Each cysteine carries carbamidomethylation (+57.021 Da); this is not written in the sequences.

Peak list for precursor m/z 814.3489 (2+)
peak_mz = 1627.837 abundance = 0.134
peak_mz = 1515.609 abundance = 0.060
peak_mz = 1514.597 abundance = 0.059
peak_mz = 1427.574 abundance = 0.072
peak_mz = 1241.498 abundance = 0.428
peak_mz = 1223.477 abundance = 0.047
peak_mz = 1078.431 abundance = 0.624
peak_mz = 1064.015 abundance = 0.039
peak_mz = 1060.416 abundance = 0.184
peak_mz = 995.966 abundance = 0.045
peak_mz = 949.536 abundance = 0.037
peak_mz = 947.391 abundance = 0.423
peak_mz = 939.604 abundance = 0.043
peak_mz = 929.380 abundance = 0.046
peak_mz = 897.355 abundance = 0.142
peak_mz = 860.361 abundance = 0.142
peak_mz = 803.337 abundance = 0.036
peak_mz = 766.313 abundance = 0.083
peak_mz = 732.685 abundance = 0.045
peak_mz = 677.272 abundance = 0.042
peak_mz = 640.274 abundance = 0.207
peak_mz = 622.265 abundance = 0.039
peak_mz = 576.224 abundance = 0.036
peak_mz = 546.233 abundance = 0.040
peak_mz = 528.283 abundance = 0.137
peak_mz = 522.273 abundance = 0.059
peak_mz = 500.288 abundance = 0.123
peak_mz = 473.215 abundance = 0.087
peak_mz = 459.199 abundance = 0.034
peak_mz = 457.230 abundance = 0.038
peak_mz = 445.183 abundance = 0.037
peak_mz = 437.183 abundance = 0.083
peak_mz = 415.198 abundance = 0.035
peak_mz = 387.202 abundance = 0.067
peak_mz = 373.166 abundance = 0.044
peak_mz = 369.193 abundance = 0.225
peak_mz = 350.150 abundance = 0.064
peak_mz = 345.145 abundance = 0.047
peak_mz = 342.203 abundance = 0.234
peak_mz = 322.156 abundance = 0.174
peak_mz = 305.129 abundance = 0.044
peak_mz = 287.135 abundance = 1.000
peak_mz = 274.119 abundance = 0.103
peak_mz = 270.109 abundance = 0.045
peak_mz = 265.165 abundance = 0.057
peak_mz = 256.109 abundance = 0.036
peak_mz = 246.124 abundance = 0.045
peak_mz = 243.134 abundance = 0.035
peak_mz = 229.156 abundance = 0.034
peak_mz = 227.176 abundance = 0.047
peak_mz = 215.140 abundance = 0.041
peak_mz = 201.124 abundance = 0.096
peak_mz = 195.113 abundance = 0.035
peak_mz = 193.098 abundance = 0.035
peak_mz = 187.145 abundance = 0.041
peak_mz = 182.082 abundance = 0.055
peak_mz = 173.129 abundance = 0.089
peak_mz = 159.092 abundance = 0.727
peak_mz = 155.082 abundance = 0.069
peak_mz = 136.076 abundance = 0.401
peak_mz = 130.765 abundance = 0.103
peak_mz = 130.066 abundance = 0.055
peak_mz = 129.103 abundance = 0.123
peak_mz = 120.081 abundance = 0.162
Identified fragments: 182.082 (y1) | 345.145 (y2) | 640.274 (y5) | 803.337 (y6) | 860.361 (y7) | 947.391 (y8) | 1078.431 (y9) | 1241.498 (y10) | 1427.574 (y11) | 1514.597 (y12) | 201.124 (b2) | 387.202 (b3) | 622.265 (y5-H2O) | 929.380 (y8-H2O) | 1060.416 (y9-H2O) | 1223.477 (y10-H2O) | 369.193 (b3-H2O) | 173.129 (a2) | 246.124 (internal-SW-CO) | 256.109 (internal-SW-H2O) | 274.119 (internal-SW) | 322.156 (internal-WY-CO) | 350.150 (internal-WY) | 437.183 (internal-SWY) | 445.183 (internal-SGYH) | 459.199 (internal-GYHT) | 136.076 (immonium Y) | 159.092 (immonium W) | 1515.609 (y12 isotope)
Best match: ISWYMSGYHTGYY
Confidence: 0.99
Mods: none; Formula: C78H98N16O21S; Calculated mass: 1626.6813 Da; Error: +1.2 ppm; Matched intensity: 58%; Bonds covered: 10 of 12; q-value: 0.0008; Protein match: Survival motor neuron protein (SMN1, Q16637); Residues: 265-277; Organism: Homo sapiens; Neutral mass: 1626.683 Da; Order not shown by the fragments: H9-G11

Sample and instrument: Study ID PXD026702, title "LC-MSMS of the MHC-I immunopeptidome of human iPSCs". The sample is from Homo sapiens. The spectra come from peptides that were not subjected to protease digestion. The experiment used Q Exactive HF as its mass spectrometer.